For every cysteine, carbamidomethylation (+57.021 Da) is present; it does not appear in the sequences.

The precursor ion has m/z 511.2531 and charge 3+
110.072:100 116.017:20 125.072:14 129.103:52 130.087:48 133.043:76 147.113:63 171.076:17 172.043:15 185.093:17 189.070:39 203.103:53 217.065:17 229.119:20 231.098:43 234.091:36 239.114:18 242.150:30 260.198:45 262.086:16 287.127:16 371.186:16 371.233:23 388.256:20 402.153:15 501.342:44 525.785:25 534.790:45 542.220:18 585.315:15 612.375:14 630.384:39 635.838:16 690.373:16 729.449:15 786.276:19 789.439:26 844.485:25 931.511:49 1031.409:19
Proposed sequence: CTTTHSDVELQIK
Estimated probability: 99%
Lower-ranked matches: -
Modifications: only the fixed ones
Calculated mass: 1530.7348 Da
Precursor mass error: +1.7 ppm
Protein match: PCI domain-containing protein (FUG_LOCUS289731, A0A2H3GEW2)
Species: Gibberella zeae
Fragment annotation:
110.072 100 immonium H
116.017 20 ?
125.072 14 ?
129.103 52 y1-H2O
130.087 48 y1-NH3
133.043 76 a1
147.113 63 y1
171.076 17 ?
172.043 15 ?
185.093 17 int(TT-H2O)
189.070 39 ?
203.103 53 int(TT)
217.065 17 ?
229.119 20 int(VE)
231.098 43 ?
234.091 36 a2
239.114 18 int(TH)
242.150 30 int(LQ)
260.198 45 y2
262.086 16 b2
287.127 16 ?
371.186 16 ?
371.233 23 y3-NH3
388.256 20 y3
402.153 15 b7^2
501.342 44 y4
525.785 25 y9-H2O^2
534.790 45 y9^2
542.220 18 ?
585.315 15 y10^2
612.375 14 y5-H2O
630.384 39 y5
635.838 16 y11^2
690.373 16 ?
729.449 15 y6
786.276 19 ?
789.439 26 ?
844.485 25 y7
931.511 49 y8
1031.409 19 b9

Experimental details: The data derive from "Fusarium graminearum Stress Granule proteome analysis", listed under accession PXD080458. The sample was obtained from Fusarium graminearum. Stress granule-enriched fraction separated by SDS-PAGE; bands excised and trypsin digested; EASY-nLC-1000 with PepMap C18, 90 min gradient; Q Exactive, positive mode, data-dependent top-10 HCD. Sample conditions: extract: stress granule-enriched fraction. Digestion was done with trypsin. The instrument was Q Exactive.